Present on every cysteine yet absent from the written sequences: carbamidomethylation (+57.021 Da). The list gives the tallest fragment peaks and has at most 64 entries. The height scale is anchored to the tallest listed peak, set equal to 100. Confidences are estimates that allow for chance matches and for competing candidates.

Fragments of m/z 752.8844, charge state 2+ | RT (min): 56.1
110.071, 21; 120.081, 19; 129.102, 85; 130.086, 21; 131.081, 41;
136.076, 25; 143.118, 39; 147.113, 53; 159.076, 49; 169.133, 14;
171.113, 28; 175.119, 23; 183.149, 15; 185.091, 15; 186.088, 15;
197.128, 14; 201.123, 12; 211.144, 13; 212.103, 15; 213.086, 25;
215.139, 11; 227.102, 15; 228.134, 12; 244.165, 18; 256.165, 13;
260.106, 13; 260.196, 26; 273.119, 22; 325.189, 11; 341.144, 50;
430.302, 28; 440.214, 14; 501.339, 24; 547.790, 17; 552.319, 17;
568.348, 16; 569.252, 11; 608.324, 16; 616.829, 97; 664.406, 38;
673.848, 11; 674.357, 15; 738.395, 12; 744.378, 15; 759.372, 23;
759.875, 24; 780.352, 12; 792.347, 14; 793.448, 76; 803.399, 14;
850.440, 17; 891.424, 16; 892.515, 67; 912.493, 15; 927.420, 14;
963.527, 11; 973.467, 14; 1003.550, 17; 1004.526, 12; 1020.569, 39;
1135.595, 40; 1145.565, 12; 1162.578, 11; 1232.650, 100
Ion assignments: 147.113 y1 | 260.196 y2 | 430.302 y4 | 501.339 y5 | 664.406 y6 | 793.448 y7 | 892.515 y8 | 1020.569 y9 | 1135.595 y10 | 1232.650 y11 | 616.829 y11 2+ | 673.848 y12 2+ | 159.076 b2 | 273.119 b3 | 129.102 y1-H2O | 130.086 y1-NH3 | 1003.550 y9-NH3 | 131.081 a2 | 744.378 precursor-NH3 2+ | 143.118 GL-CO internal | 171.113 GL internal | 185.091 PD-CO internal | 186.088 AN internal | 212.103 NP internal | 213.086 PD internal | 228.134 QV internal | 341.144 PDQ internal | 440.214 PDQV internal | 569.252 PDQVE internal | 136.076 imm(Y)
First choice: SANPDQVEYAGLIK - 0.99
Modified residues: none; Formula: C66H105N17O23; Explained intensity: 68%; Backbone bonds with an ion: 11 of 13; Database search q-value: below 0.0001; Protein's organism: Nasonia vitripennis; Observed mass: 1503.754 Da; Residues whose order the peaks leave open: S1-A2, G11-L12

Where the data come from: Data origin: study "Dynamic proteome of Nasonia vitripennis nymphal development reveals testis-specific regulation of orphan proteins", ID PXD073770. Derived from Nasonia vitripennis. Digestion was done with trypsin. Run on Q Exactive HF.